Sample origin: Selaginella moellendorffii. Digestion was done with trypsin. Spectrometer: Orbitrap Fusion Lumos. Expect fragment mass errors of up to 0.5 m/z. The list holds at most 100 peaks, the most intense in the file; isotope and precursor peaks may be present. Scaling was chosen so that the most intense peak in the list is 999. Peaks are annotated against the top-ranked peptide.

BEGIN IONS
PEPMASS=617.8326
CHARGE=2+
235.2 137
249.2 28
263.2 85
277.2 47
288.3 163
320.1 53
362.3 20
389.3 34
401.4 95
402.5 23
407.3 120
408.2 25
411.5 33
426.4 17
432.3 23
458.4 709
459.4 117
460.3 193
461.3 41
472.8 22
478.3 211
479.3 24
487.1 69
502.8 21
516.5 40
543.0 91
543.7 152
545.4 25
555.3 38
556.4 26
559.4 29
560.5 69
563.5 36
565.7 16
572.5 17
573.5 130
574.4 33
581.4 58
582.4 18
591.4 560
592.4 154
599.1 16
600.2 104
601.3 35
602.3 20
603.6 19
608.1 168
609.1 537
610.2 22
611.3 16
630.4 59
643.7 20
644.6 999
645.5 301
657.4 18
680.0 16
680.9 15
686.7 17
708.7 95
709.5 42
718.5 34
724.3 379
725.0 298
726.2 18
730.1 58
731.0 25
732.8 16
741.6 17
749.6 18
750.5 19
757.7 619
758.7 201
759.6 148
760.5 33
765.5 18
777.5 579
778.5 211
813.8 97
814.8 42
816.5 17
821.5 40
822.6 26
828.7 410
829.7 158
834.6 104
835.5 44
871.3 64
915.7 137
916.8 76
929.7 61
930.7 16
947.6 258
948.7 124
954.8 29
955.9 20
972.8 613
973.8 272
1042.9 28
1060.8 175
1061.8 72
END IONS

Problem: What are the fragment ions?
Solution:
* 644.6 = y5
* 458.4 = y4
* 757.7 = y6
* 972.8 = y9
* 777.5 = b7
* 591.4 = b6
* 609.1 = p-H2O(2+)
* 828.7 = y7
* 645.5 = y5 isotope
* 973.8 = y9 isotope
* 947.6 = b9
* 478.3 = b5
* 778.5 = b7 isotope
* 758.7 = y6 isotope
* 460.3 = b5-H2O
* 1060.8 = b10
* 288.3 = y2
* 829.7 = y7 isotope
* 592.4 = b6 isotope
* 915.7 = y8
* 235.2 = a2
* 573.5 = b6-H2O
* 948.7 = b9 isotope
* 407.3 = b4
* 459.4 = y4 isotope
* 834.6 = b8
* 401.4 = y3
* 263.2 = b2
* 916.8 = y8 isotope
* 1061.8 = b10 isotope
* 487.1 = y9(2+)
* 560.5 = y10(2+)
* 929.7 = b9-H2O
* 835.5 = b8 isotope
* 461.3 = b5-H2O isotope
* 563.5 = a6
* 389.3 = b4-H2O
* 574.4 = b6-H2O isotope
* 408.2 = b4 isotope
* 479.3 = b5 isotope
* 402.5 = y3 isotope
* 930.7 = b9-H2O isotope

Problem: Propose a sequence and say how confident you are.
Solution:
1. DFGSALWGIIR 99%

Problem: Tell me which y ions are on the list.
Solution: y2, y3, y4, y5, y6, y7, y8, y9 and y10.

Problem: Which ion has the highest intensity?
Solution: The m/z 644.6 peak is y5, meaning the last 5 residues (WGIIR), charge 1+.

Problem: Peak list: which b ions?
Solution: b2, b4, b5, b6, b7, b8, b9 and b10.